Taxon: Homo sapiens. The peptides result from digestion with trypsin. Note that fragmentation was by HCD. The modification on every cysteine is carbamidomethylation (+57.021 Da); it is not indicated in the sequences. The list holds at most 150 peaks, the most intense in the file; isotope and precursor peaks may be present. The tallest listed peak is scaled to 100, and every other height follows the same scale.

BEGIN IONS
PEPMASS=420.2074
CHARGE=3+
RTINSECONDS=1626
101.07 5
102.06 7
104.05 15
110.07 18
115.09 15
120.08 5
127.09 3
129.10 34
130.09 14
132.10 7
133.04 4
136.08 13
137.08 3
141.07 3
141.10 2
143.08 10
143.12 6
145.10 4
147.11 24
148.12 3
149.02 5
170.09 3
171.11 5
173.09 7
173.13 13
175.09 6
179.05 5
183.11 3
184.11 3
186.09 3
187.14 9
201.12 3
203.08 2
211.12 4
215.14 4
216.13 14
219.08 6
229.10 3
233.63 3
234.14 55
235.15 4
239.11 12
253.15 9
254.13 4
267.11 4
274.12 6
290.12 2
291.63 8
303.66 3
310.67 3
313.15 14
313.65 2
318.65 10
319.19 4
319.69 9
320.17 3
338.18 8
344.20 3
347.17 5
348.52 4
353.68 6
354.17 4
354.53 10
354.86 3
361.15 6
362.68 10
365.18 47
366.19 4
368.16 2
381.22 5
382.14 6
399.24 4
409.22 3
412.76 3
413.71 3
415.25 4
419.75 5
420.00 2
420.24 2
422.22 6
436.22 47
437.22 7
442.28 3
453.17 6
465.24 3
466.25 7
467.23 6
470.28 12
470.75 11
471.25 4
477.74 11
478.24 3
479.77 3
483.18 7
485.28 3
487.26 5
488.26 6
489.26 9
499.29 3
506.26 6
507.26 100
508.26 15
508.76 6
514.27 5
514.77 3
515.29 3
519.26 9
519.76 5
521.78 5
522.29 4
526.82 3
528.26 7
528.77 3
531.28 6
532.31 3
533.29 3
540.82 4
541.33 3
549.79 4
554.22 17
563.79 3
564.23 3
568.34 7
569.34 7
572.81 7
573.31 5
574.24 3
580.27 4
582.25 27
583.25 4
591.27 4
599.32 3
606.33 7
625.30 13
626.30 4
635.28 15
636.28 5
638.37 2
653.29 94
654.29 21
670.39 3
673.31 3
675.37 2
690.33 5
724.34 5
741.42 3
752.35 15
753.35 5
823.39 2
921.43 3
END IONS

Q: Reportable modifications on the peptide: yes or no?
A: Modifications to report: none.

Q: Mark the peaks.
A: 147.11 = y1 | 234.14 = y2 | 365.18 = y3 | 436.22 = y4 | 507.26 = y5 | 254.13 = y5++ | 606.33 = y6 | 303.66 = y6++ | 921.43 = y9 | 580.27 = y11++ | 201.12 = b2 | 338.18 = b3 | 467.23 = b4 | 582.25 = b5 | 291.63 = b5++ | 653.29 = b6 | 752.35 = b7 | 823.39 = b8 | 129.10 = y1-H2O | 130.09 = y1-NH3 | 216.13 = y2-H2O | 347.17 = y3-H2O | 183.11 = b2-H2O | 320.17 = b3-H2O | 635.28 = b6-H2O | 173.13 = a2 | 625.30 = a6 | 115.09 = internal AA-CO | 143.08 = internal AA | 143.12 = internal AV-CO | 171.11 = internal AV | 175.09 = internal AM-CO | 203.08 = internal AM | 211.12 = internal TH-CO | 219.08 = internal MS | 239.11 = internal TH | 267.11 = internal HE | 274.12 = internal AAM | 290.12 = internal AMS | 361.15 = internal AAMS | 368.16 = internal THE | 382.14 = internal HED | 453.17 = internal HEDA | 483.18 = internal THED | 102.06 = Imm-E | 104.05 = Imm-M | 110.07 = Imm-H | 148.12 = y1 isotope | 235.15 = y2 isotope | 366.19 = y3 isotope | 437.22 = y4 isotope | 508.26 = y5 isotope | 583.25 = b5 isotope | 626.30 = a6 isotope | 636.28 = b6-H2O isotope | 654.29 = b6 isotope | 753.35 = b7 isotope

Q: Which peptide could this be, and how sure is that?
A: VTHEDAVAAMSK
Est. probability: 0.99